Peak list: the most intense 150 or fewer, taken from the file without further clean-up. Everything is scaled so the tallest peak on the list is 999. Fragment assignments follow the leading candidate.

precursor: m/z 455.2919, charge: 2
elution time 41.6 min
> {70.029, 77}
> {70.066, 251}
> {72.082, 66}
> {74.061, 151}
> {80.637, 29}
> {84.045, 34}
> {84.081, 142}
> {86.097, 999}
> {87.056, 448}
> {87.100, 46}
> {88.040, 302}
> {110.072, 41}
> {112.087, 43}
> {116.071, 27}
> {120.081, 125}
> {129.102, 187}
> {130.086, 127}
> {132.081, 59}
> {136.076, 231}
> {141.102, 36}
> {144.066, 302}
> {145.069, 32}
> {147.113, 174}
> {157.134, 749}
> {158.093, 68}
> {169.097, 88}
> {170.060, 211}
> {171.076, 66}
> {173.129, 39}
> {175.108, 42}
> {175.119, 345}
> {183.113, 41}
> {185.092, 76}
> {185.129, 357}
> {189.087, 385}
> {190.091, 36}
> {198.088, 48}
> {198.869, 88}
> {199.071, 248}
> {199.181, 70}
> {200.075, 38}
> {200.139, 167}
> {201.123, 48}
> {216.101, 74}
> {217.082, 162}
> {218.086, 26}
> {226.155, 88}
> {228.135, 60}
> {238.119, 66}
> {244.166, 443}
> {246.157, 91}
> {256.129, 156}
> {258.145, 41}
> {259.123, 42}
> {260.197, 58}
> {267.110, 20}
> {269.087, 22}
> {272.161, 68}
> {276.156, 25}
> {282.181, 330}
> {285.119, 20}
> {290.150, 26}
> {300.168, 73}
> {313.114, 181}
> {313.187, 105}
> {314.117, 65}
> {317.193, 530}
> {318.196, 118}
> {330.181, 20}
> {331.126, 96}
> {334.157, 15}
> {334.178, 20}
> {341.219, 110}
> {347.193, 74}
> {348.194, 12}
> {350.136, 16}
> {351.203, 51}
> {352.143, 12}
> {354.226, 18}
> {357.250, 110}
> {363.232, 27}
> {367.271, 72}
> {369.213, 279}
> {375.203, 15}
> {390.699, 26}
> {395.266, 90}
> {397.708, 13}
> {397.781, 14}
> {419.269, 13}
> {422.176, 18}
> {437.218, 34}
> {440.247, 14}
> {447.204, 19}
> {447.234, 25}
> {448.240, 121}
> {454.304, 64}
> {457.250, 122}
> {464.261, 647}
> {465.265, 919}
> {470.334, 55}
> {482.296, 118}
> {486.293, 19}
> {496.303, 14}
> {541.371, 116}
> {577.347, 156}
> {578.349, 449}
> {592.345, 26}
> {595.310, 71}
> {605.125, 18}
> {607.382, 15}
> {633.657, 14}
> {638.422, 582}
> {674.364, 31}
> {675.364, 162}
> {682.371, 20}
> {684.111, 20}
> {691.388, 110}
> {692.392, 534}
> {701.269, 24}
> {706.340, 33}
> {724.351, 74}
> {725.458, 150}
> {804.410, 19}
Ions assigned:
- y1, 147.11
- y2, 244.17
- y3, 357.25
- y4, 470.33
- y5, 541.37
- y6, 638.42
- y7, 725.46
- y7^2, 363.23
- b2, 185.13
- b3, 272.16
- b4, 369.21
- b5, 440.25
- y1-H2O, 129.10
- y1-NH3, 130.09
- y2-H2O, 226.16
- y7-H2O^2, 354.23
- b4-H2O, 351.20
- a2, 157.13
- a4, 341.22
- int(SPA-H2O), 238.12
- int(SPA), 256.13
- int(PAI), 282.18
- int(PAII), 395.27
- P immonium, 70.07
- K-NH3 immonium, 84.08
- L/I immonium, 86.10
- L/I immonium+i, 87.10
Sequence: ALSPAIIPK, near certain, 99%
Modifications: none
Molecular formula: C43H76N10O11
Explained intensity: 36%
Bond coverage: 7 of 8
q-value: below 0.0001
Measured neutral mass: 908.569 Da
Probably mixed in: WEFTAEK/2 at m/z 455.72, with y2 276.16, y3 347.19, y4 448.24, y5 595.31, y6 724.35

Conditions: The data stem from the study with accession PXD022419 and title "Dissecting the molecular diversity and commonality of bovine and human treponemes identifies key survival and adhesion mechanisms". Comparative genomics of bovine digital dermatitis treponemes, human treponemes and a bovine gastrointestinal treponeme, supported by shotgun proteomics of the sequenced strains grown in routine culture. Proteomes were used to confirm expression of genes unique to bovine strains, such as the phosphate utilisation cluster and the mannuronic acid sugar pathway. Conditions of this sample: organism: Treponema phagedenis; material: cell pellet. Proteins were digested with trypsin. Tandem mass spectra were obtained on Q Exactive.